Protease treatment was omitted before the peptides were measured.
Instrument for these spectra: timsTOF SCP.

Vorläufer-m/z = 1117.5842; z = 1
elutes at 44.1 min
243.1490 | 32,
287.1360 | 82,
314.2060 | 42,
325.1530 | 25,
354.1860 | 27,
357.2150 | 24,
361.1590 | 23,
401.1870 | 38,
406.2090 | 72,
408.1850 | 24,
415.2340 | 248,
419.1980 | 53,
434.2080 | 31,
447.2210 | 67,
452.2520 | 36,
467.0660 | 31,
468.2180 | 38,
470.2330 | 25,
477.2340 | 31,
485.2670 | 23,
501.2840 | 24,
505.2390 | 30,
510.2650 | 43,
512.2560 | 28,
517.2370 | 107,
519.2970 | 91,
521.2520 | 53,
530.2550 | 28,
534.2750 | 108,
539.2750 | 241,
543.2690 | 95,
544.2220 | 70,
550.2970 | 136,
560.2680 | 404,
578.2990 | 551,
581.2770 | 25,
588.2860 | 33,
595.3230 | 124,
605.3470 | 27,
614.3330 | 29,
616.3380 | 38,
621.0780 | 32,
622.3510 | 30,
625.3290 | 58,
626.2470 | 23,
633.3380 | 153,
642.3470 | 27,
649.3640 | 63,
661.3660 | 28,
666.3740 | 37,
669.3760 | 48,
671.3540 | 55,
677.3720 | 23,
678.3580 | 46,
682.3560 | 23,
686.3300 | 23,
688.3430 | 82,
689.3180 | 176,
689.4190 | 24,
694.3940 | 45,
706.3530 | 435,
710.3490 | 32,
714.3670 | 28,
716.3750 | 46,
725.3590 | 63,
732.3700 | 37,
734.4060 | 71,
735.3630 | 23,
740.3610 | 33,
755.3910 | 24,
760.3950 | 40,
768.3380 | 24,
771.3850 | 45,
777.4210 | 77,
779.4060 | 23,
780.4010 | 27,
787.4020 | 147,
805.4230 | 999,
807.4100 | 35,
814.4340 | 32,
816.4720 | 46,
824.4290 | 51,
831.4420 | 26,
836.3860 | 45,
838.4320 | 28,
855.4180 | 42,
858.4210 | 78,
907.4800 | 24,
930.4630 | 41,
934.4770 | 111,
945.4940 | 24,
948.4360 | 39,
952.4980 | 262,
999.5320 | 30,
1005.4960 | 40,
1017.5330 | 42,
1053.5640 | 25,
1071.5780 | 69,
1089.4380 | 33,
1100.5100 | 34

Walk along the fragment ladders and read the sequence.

Precursor at m/z 1117.5842 and 1+, hence neutral mass 1116.577 Da.

In the b series, reading runs from the N-terminus and begins at a proton (1.007):
b(n) 287.1360: +286.1287 = a gap, left open
b(n) 415.2340: +128.0980 = K
b(n) 578.2990: +163.0650 = Y
b(n) 706.3530: +128.0540 = Q
b(n) 805.4230: +99.0700 = V
b(n) 952.4980: +147.0750 = F
Mass difference, last b ion to MH+ minus H2O: 147.08 = F

These singly charged ions give only part of the sequence: <286.1287>KYQVFF.

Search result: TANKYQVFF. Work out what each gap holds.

286.1287 = TAN (calculated 286.128)
Whole peptide: calculated 1116.560 Da, measured 1116.577.

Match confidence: 0.99
Peak annotations:
- 243.1490: int NK
- 287.1360: b3
- 406.2090: int NKY
- 415.2340: b4
- 519.2970: int KYQV
- 534.2750: int NKYQ
- 550.2970: a5
- 578.2990: b5
- 678.3580: a6
- 686.3300: y5-NH3
- 688.3430: b6-H2O
- 689.3180: b6-NH3
- 706.3530: b6
- 777.4210: a7
- 787.4020: b7-H2O
- 805.4230: b7
- 814.4340: y6-NH3
- 831.4420: y6
- 934.4770: b8-H2O
- 945.4940: y7
- 952.4980: b8